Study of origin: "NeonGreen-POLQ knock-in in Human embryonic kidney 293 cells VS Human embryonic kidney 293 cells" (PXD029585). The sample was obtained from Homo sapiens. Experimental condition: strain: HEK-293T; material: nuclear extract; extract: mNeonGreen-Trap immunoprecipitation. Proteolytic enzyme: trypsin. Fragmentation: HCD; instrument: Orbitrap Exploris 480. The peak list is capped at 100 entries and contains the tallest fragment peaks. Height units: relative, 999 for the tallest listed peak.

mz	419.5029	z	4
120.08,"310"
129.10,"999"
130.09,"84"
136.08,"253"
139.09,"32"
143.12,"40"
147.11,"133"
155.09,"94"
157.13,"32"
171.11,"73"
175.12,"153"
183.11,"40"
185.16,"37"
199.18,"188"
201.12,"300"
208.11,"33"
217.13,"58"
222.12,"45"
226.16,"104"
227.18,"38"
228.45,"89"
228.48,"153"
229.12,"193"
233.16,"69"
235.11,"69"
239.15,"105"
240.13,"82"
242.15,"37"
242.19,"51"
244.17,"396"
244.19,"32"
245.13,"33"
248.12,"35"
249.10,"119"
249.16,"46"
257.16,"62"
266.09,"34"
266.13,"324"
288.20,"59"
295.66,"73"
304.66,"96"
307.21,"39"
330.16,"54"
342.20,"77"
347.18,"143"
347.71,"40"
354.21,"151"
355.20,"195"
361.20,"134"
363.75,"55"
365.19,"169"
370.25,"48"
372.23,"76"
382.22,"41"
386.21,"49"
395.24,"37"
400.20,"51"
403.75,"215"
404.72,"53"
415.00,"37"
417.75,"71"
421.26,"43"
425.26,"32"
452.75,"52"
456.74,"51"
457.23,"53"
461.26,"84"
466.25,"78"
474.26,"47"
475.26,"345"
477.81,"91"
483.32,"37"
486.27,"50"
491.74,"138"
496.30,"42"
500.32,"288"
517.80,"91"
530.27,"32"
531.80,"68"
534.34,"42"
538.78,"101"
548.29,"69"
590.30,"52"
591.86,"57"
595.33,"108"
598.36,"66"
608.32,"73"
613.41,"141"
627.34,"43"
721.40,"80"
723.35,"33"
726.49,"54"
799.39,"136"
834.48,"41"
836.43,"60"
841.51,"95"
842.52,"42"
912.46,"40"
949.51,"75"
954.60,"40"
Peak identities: y(1) +K 147.11, y(2) +P 244.17, y(3) +Q 372.23, y(4) +K 500.32, y(5) +I 613.41, y(5)²⁺ 307.21, y(6) +L 726.49, y(6)²⁺ 363.75, y(7) +D 841.51, y(7)²⁺ 421.26, y(8) +L 954.60, y(8)²⁺ 477.81, y(9)²⁺ +L 534.34, y(10)²⁺ +D 591.86, b(2) +HQ 266.13, b(3) +V 365.19, b(5) +KD 608.32, b(5)²⁺ 304.66, b(6) +L 721.40, b(6)²⁺ 361.20, b(7) +L 834.48, b(7)²⁺ 417.75, b(8) +D 949.51, b(8)²⁺ 475.26, b(9)²⁺ +L 531.80, y(1)-H2O 129.10, y(1)-NH3 130.09, y(2)-H2O 226.16, y(3)-H2O 354.21, y(3)-NH3 355.20, y(4)-NH3²⁺ 242.15, b(2)-H2O 248.12, b(2)-NH3 249.10, b(3)-H2O 347.18, b(5)-H2O 590.30, b(5)-H2O²⁺ 295.66, b(8)-H2O²⁺ 466.25, p-H2O⁴⁺ 415.00, internal DLL 342.20, internal IKQ 370.25
Interpretation: HQVKDLLDLIKQPK - 99%
PTMs: none
Chemical formula: C76H131N21O21
Explained intensity: 53%
Backbone bonds with an ion: 12 of 13
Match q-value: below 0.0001
Protein: Sister chromatid cohesion protein PDS5 homolog B (PDS5B, Q9NTI5)
Organism: Homo sapiens
Measured neutral mass: 1673.982 Da
Residues the ladder does not order: H1-Q2
Likely co-fragmented peptide: TPFLGDMAHIR (3+, m/z 419.88): y(1) 175.12, y(2) 288.20, y(3) 425.26, y(4) 496.30, y(5) 627.34, y(7) 799.39